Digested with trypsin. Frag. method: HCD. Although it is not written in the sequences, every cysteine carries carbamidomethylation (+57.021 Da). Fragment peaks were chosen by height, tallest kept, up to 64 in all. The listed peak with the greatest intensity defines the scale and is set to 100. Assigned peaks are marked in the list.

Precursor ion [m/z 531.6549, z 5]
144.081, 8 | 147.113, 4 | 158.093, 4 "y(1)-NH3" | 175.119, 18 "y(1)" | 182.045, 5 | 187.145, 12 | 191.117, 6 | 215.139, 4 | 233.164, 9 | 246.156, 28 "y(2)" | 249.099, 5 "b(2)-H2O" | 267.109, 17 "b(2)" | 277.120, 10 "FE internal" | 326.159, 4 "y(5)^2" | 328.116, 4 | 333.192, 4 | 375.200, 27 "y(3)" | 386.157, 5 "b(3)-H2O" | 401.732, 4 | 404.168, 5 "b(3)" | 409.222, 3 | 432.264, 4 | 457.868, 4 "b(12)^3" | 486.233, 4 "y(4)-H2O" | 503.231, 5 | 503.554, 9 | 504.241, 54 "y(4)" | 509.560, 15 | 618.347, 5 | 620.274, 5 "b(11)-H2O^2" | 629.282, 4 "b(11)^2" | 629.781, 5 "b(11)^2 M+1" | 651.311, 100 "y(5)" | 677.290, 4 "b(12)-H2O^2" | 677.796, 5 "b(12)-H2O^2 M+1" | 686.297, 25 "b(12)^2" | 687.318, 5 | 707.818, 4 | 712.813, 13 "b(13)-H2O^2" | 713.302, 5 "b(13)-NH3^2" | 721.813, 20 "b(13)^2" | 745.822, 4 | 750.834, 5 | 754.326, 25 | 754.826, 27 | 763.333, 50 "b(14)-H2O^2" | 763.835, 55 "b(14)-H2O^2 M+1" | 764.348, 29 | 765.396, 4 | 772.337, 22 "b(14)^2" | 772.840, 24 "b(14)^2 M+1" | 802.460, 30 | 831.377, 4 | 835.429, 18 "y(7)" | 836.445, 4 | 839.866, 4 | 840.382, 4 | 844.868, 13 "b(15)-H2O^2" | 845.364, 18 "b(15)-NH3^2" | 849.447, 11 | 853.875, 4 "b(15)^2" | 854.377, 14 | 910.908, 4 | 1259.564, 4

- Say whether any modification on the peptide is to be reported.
  No, nothing to report.

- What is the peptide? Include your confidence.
  1) EHHVDSLGHMNNATYLALFEEAR (confidence 0.99)

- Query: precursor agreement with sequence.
  The error is +1.4 ppm relative to the theoretical m/z of 531.6541.

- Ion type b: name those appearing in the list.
  b2, b3, b11, b12, b13, b14 and b15.

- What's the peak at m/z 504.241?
  The annotation at m/z 504.241 is y(4), which stands for the last 4 residues (EEAR), charge 1+.